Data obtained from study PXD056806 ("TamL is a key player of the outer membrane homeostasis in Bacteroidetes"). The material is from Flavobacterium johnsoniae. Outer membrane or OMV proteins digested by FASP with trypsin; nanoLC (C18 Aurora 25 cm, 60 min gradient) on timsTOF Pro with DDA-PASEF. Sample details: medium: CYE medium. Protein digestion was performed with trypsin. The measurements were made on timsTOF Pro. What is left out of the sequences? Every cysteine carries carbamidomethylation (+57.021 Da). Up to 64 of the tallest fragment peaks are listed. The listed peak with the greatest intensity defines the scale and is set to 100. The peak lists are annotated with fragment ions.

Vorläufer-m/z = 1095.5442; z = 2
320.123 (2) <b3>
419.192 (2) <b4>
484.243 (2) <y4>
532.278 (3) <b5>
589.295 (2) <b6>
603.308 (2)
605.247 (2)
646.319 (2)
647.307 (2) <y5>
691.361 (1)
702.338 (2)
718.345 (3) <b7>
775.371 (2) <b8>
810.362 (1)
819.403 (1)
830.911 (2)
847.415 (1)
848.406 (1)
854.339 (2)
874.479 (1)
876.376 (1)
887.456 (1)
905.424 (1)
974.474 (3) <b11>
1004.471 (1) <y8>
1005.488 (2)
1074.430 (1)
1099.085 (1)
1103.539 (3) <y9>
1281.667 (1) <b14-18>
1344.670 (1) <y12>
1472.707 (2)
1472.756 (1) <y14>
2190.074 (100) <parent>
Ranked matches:
1) DGFVLGEGAGALVLEDYEHAK: confident, 99%
Mods: none; Elemental formula: C98H148N24O33; Theoretical neutral mass: 2189.0641 Da; Mass error: +4.5 ppm; Matched intensity: 82%; Cleavages seen: 12 of 20; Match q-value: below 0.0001; Neutral mass: 2189.074 Da